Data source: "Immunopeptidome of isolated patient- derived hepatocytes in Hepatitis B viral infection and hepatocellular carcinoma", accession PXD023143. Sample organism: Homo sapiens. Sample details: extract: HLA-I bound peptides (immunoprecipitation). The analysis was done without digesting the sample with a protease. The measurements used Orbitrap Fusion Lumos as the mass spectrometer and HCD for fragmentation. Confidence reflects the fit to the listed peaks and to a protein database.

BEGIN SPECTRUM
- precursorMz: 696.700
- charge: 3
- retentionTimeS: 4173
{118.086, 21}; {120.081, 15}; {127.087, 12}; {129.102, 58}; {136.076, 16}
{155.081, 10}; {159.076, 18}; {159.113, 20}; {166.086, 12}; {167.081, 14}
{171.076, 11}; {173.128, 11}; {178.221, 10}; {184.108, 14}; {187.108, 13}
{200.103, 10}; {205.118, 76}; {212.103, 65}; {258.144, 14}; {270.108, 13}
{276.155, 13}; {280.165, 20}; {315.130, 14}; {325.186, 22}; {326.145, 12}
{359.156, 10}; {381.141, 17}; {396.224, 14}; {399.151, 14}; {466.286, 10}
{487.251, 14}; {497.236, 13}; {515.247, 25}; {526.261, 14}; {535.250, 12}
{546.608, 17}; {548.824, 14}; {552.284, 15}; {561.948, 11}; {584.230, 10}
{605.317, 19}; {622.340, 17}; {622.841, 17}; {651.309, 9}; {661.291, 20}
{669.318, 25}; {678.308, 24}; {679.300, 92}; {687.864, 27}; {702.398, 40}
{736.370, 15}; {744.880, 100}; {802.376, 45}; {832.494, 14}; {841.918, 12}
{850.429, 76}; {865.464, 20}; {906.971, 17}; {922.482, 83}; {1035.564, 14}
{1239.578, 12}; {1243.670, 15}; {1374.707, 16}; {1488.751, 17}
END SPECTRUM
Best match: AMKEENVKTVLMNPNIASV
Match confidence: 90%
Runners-up: none close
Formula: C89H154N24O29S2
Calculated monoisotopic mass: 2087.0755 Da
Backbone bonds with an ion: 8 of 18
From protein: Carbamoyl-phosphate synthase [ammonia], mitochondrial (CPS1, P31327)
Protein's organism: Homo sapiens
Order taken from the database: A1-V7, K8-L11, P14-N15
Peaks accounted for: y1 at 118.086 | y2 at 205.118 | y3 at 276.155 | b7 at 802.376 | b11 at 1243.670 | b11++ at 622.340 | b12 at 1374.707 | b12++ at 687.864 | b13 at 1488.751 | b13++ at 744.880 | b15++ at 850.429 | b16++ at 906.971 | y2-H2O at 187.108 | y3-H2O at 258.144 | b13-NH3++ at 736.370 | b15-NH3++ at 841.918 | int. PNI at 325.186 | int. NPN at 326.145 | int. PNIA at 396.224 | b11++ 13C at 622.841